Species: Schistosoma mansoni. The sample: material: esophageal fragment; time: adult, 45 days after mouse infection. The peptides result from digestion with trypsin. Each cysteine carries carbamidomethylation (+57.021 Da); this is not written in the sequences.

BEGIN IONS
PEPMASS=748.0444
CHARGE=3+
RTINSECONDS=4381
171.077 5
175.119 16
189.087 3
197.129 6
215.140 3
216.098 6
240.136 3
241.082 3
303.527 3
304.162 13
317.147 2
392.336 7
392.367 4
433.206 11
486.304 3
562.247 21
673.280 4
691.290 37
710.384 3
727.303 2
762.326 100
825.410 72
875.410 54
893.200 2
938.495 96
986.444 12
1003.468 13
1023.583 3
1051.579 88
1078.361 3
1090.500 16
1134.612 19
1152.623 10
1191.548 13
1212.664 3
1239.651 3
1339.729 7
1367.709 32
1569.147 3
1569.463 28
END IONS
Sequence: [Gln->pyro-Glu]-QLTDRIDLLTSQLAEEEER (very high)
PTMs: cyclisation to pyroglutamate on the N-terminus; Formula: C94H156N26O37; Error: -0.5 ppm; Intensity explained: 91%; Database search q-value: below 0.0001; Precursor neutral mass: 2241.111 Da; Order taken from the database: Q1-I6
Identified fragments: 171.077 (int(TS-18)), 175.119 (y1), 189.087 (int(TS)), 197.129 (a2), 215.140 (int(LT)), 216.098 (int(SQ)), 304.162 (y2), 317.147 (int(TSQ)), 433.206 (y3), 562.247 (y4), 673.280 (y5-18), 691.290 (y5), 710.384 (b6), 762.326 (y6), 825.410 (b7), 875.410 (y7), 938.495 (b8), 986.444 (y8-17), 1003.468 (y8), 1023.583 (a9), 1051.579 (b9), 1090.500 (y9), 1134.612 (b10-18), 1152.623 (b10), 1191.548 (y10), 1239.651 (b11), 1339.729 (a12), 1367.709 (b12)